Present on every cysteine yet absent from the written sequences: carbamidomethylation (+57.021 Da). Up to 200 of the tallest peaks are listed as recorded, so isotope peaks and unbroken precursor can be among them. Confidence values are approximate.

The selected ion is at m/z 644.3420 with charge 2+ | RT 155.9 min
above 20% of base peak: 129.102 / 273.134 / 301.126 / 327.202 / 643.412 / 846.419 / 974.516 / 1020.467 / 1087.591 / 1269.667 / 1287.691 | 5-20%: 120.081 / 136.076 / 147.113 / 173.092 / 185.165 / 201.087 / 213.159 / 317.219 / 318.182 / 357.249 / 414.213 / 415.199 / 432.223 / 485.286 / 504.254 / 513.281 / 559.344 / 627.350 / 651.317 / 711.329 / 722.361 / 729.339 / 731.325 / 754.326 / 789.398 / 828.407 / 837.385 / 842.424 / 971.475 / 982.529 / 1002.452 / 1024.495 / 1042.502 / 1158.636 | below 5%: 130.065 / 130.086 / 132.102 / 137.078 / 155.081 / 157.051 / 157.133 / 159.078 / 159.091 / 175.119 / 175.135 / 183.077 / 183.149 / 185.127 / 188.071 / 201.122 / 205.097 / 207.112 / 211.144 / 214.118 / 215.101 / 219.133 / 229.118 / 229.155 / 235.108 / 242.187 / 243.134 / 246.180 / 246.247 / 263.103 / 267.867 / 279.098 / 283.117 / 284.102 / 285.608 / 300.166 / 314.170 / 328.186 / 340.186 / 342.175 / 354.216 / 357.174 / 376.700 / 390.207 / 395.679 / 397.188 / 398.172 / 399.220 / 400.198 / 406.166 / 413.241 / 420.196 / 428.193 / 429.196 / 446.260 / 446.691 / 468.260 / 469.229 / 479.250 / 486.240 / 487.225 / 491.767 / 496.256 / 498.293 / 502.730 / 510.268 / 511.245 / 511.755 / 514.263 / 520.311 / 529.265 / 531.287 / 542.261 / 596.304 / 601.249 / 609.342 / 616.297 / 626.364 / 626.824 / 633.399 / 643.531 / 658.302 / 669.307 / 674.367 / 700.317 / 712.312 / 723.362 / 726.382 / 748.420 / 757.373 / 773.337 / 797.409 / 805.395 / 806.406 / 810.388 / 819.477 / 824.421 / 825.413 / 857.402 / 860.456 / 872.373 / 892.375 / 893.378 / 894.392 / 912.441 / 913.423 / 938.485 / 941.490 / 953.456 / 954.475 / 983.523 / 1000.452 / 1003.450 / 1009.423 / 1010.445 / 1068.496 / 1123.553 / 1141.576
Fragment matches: [(147.11, "y1"), (246.18, "y2"), (317.22, "y3"), (446.26, "y4"), (559.34, "y5"), (674.37, "y6"), (789.40, "y7"), (846.42, "y8"), (974.52, "y9"), (1087.59, "y10"), (1158.64, "y11"), (201.09, "b2"), (314.17, "b3"), (729.34, "b7"), (842.42, "b8"), (971.48, "b9"), (486.24, "b9^2+"), (1042.50, "b10"), (1141.58, "b11"), (129.10, "y1-H2O"), (130.09, "y1-NH3"), (229.16, "y2-NH3"), (828.41, "y8-H2O"), (415.20, "y8-NH3^2+"), (479.25, "y9-NH3^2+"), (183.08, "b2-H2O"), (596.30, "b6-H2O"), (711.33, "b7-H2O"), (712.31, "b7-NH3"), (824.42, "b8-H2O"), (953.46, "b9-H2O"), (1024.50, "b10-H2O"), (1123.55, "b11-H2O"), (173.09, "a2"), (413.24, "int IEAV"), (429.20, "int DIEA")]
Suggested sequence: EALKGDDIEAVK
Probability correct: 99%
Modifications: none | Calculated monoisotopic mass: 1286.6718 Da | Error: -1.8 ppm | Intensity explained: 33% | Bonds covered: 11 of 11 | Stretches of unproven order: none

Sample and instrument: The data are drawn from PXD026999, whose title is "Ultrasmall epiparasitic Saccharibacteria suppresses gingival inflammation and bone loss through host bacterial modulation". The sample was sourced from Schaalia odontolytica. Cleavage enzyme: trypsin. Acquisition instrument: Orbitrap Fusion.